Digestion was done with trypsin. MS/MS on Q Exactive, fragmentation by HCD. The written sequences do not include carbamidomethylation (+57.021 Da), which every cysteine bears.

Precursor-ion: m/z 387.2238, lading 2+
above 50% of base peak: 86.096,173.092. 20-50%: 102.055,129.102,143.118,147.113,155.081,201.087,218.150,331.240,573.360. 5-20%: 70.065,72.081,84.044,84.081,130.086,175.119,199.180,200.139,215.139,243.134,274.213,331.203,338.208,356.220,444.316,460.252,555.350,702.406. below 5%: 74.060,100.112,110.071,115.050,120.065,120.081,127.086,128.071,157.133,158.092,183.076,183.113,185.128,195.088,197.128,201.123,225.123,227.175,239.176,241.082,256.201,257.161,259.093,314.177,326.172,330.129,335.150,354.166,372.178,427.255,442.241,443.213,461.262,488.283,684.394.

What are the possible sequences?
AEEILAK, probability 99%

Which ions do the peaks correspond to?
y1 (147.113), y2 (218.150), y4 (444.316), y5 (573.360), y6 (702.406), b2 (201.087), b3 (330.129), b4 (443.213), y1-H2O (129.102), y1-NH3 (130.086), y2-H2O (200.139), y2-NH3 (201.123), y5-H2O (555.350), y6-H2O (684.394), b2-H2O (183.076), a2 (173.092), int(LA-CO) (157.133), int(LA) (185.128), int(IL-CO) (199.180), int(EI-CO) (215.139), int(EI-H2O) (225.123), int(IL) (227.175), int(EE-H2O) (241.082), int(EI) (243.134), int(EE) (259.093), int(EIL-H2O) (338.208), int(EEI-H2O) (354.166), int(EIL) (356.220), int(EEI) (372.178), int(EILA) (427.255), immonium E-H2O (84.044), immonium K-NH3 (84.081), immonium L/I (86.096), immonium E (102.055)

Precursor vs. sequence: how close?
Theoretical m/z = 387.2238, thus error = 0.0 ppm.